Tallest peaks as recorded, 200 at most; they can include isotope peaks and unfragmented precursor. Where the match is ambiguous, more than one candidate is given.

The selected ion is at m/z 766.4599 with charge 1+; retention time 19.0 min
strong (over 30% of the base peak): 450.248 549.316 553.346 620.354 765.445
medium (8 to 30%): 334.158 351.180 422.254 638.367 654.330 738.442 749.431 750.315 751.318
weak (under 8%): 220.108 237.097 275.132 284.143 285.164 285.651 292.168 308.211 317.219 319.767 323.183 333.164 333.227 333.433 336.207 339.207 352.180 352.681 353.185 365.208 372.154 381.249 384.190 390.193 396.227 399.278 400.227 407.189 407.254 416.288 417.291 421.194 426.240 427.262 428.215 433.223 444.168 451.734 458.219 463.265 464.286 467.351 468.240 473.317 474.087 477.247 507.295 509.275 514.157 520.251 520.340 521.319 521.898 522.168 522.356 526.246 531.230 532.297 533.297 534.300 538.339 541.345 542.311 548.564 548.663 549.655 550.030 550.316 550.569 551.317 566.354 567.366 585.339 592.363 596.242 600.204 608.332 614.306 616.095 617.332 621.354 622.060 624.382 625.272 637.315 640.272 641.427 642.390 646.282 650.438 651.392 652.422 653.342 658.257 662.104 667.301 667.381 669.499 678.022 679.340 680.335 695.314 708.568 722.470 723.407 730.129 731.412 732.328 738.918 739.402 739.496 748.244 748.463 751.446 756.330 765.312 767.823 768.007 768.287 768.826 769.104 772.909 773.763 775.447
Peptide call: NVHVVAK (tentative); alternatively GVGHVVAK (tentative)
Another sequence also explains some of the peaks.
Measured neutral mass: 765.453 Da
Peaks accounted for for the leading candidate:
317.219,y3
416.288,y4
553.346,y5
652.422,y6
351.180,b3
450.248,b4
549.316,b5
620.354,b6
433.223,b4-NH3
323.183,a3
422.254,a4
521.319,a5
592.363,a6
749.431,parent-NH3
336.207,internal VHV
352.180,b3 iso1
353.185,b3 iso2
550.316,b5 iso1
621.354,b6 iso1

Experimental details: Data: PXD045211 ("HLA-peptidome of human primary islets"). The analysed material came from Homo sapiens. The peptides were measured without protease digestion. Spectra from timsTOF SCP.